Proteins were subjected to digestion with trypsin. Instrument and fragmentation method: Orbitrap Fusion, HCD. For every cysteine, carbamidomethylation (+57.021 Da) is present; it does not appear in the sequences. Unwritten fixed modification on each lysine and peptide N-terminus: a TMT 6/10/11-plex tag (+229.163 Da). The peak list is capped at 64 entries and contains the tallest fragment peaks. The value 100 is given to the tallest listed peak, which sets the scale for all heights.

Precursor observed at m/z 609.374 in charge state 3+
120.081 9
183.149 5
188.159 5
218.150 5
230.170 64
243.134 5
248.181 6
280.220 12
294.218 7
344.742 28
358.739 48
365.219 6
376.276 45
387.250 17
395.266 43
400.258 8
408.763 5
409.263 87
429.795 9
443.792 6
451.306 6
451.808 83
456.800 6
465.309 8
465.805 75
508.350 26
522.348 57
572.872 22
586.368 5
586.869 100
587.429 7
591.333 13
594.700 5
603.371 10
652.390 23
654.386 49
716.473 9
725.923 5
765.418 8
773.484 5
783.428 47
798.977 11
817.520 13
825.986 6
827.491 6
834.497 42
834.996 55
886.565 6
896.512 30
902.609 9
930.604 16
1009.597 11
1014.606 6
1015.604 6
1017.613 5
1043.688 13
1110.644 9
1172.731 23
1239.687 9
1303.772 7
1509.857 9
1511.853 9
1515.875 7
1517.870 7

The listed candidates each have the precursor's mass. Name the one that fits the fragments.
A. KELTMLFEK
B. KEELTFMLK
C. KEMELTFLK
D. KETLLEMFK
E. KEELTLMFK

D; KETLLEMFK. Matching b and y ions: 12 for A, 8 for B, 8 for C, 22 for D and 13 for E.

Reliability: 0.99
Labelled peaks:
F immonium: 120.081
intact tag: 230.170
int. LE: 243.134
b1++: 294.218
b2++: 358.739
y1: 376.276
b3-H2O++: 400.258
b3++: 409.263
b4-H2O++: 456.800
b4++: 465.805
b5++: 522.348
b6++: 586.869
b1: 587.429
p-H2O+++: 603.371
b7++: 652.390
y3: 654.386
b2: 716.473
b8++: 725.923
y4-H2O: 765.418
y4: 783.428
b3: 817.520
y5: 896.512
a4: 902.609
b4: 930.604
y6: 1009.597
b5: 1043.688
y7: 1110.644
b6: 1172.731
y8: 1239.687
b7: 1303.772